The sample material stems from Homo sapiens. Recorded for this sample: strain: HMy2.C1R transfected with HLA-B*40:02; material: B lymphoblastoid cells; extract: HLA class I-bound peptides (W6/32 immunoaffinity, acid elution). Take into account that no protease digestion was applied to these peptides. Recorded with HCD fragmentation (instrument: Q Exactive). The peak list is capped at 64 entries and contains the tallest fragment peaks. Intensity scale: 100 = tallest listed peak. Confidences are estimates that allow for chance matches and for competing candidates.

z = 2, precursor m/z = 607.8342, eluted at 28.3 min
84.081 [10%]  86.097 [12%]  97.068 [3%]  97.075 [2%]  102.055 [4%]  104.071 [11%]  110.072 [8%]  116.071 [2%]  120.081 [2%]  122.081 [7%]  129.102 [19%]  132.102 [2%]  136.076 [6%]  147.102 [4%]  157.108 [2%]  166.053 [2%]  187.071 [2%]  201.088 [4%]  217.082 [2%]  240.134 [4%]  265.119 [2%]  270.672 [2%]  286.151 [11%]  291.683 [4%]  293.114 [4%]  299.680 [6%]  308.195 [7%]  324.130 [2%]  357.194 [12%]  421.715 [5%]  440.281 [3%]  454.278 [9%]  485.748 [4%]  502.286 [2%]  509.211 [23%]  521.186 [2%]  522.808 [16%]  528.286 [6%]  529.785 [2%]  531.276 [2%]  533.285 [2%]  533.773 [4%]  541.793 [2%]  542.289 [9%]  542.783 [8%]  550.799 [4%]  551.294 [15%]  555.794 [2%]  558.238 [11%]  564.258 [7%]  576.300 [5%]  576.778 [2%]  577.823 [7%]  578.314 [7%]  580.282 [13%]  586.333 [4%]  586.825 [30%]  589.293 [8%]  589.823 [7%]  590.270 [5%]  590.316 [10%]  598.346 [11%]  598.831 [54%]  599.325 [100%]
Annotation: y1 = 132.102, y4 = 502.286, y8^2 = 529.785, b2 = 286.151, b4^2 = 299.680, b5^2 = 357.194, b6^2 = 421.715, b7^2 = 485.748, b8^2 = 542.289, b8-H2O^2 = 533.285, b8-NH3^2 = 533.773, precursor-H2O^2 = 598.831, precursor-NH3^2 = 599.325, L/I immonium = 86.097, E immonium = 102.055
Candidates:
* RERRDEQIL (98%)
Calculated mass: 1213.6527 Da | Source protein: Chromatin assembly factor 1 subunit A (CHAF1A, Q13111) | Position in protein: 728-736 | Taxon: Homo sapiens | Neutral mass: 1213.654 Da | Stretches of unproven order: none